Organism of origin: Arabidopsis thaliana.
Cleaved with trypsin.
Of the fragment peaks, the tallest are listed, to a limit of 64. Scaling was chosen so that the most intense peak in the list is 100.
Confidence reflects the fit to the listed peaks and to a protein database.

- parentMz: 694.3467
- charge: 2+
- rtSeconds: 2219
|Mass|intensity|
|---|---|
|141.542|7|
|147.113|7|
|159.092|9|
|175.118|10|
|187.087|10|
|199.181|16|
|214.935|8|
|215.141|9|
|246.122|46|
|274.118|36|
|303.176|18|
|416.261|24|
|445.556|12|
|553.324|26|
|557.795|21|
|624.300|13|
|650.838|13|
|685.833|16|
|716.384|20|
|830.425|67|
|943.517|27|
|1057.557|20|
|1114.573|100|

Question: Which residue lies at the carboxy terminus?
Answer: Arginine, written R.

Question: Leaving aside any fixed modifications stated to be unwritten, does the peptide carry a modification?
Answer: No reportable modification.

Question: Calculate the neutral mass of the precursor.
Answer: A neutral mass of 1386.679 Da follows from (m/z − 1.00728) × 2.

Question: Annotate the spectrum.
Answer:
y1	175.118
y2	303.176
y3	416.261
y4	553.324
y5	716.384
y6	830.425
y7	943.517
y8	1057.557
y9	1114.573
y9++	557.795
y10++	650.838
b2	274.118
a2	246.122
parent-NH3++	685.833
immonium W	159.092

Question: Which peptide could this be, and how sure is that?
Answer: SWGNINYHLQR
Chance of being right: 99%